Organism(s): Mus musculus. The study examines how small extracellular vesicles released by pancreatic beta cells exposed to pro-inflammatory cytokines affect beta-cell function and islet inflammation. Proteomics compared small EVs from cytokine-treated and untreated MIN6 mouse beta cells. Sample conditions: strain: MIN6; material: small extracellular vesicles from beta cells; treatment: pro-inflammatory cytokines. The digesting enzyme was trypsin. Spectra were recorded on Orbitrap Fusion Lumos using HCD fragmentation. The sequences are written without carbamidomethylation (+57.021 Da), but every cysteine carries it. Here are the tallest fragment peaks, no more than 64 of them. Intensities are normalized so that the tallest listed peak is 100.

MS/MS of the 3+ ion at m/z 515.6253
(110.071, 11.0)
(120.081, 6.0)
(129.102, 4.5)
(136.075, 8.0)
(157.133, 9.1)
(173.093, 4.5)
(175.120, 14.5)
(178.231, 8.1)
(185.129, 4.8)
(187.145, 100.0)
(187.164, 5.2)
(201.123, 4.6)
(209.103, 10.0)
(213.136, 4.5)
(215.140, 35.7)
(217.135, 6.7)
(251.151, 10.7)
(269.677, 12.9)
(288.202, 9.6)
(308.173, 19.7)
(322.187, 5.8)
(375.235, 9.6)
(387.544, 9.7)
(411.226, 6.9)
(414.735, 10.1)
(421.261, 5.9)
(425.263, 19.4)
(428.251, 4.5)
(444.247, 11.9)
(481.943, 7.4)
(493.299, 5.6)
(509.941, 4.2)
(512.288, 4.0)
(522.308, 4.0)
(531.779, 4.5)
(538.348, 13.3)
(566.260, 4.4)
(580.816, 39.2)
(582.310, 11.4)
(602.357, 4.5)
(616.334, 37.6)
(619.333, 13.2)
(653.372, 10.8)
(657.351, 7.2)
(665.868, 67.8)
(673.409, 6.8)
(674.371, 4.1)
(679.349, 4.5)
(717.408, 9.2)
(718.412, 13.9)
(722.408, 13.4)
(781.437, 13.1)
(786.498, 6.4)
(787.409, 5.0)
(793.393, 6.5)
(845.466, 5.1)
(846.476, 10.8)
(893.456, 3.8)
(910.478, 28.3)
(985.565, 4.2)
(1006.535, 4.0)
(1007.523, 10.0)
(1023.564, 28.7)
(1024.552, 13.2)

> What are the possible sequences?
TLVAHIEQDIHLR - 99%

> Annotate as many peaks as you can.
imm H 110.071
y1 175.120
a2 187.145
int(AH) 209.103
y3++ 213.136
b2 215.140
int(HI) 251.151
y4++ 269.677
y2 288.202
int(VAH) 308.173
int(AHI) 322.187
y10+++ 411.226
int(LVAH) 421.261
y3 425.263
y11+++ 444.247
y12+++ 481.943
y8++ 512.288
b5 522.308
y4 538.348
y9++ 580.816
y10++ 616.334
y5 653.372
y11-NH3++ 657.351
y11++ 665.868
y12++ 722.408
y6 781.437
y7-NH3 893.456
y7 910.478
y8-NH3 1006.535
b9 1007.523
y8 1023.564